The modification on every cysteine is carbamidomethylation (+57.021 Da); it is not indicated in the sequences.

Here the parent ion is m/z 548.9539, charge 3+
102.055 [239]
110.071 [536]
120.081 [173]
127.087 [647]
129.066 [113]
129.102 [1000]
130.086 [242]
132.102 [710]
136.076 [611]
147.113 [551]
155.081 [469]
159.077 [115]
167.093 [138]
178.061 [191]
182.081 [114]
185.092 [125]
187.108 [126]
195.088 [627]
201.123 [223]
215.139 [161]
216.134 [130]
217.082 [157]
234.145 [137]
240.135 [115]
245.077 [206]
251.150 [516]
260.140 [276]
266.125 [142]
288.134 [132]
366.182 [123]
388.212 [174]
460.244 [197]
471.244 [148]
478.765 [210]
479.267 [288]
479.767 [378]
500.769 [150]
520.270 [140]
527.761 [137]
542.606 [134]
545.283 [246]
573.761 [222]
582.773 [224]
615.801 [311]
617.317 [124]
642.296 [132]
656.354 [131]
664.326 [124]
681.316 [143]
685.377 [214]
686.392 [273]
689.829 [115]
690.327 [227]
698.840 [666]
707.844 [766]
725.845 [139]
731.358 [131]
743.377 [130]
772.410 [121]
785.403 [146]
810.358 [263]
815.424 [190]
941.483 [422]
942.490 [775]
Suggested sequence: LHHTQNVERDPSVL 99%
Chemical formula: C70H113N23O23 | Theoretical neutral mass: 1643.8380 Da | Error: +1.2 ppm | Share of listed intensity explained: 28% | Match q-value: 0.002 | Protein match: Rho GTPase-activating protein 32 (ARHGAP32, A7KAX9) | Species: Homo sapiens | Observed mass: 1643.840 Da | Cleavage: one end was not made by the enzyme | Order not shown by the fragments: L1-H2, T4-Q5, E8-D10
Labelled peaks:
* 707.844 = b12²⁺
* 132.102 = y1
* 698.840 = b12-H2O²⁺
* 110.071 = imm(H)
* 251.150 = b2
* 615.801 = b10²⁺
* 102.055 = imm(E)
* 815.424 = y7
* 388.212 = b3
* 471.244 = b4-H2O
* 731.358 = b6
* 664.326 = b11²⁺
* 617.317 = b5
* 366.182 = b6²⁺

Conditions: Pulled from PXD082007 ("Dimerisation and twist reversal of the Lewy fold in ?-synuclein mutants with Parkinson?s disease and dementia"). organism=Homo sapiens. Conditions of this sample: material: brain; extract: sarkosyl-insoluble fraction; method: label-free LC-MS/MS, Q Exactive Plus. The digestion used trypsin. Precursors were fragmented using HCD.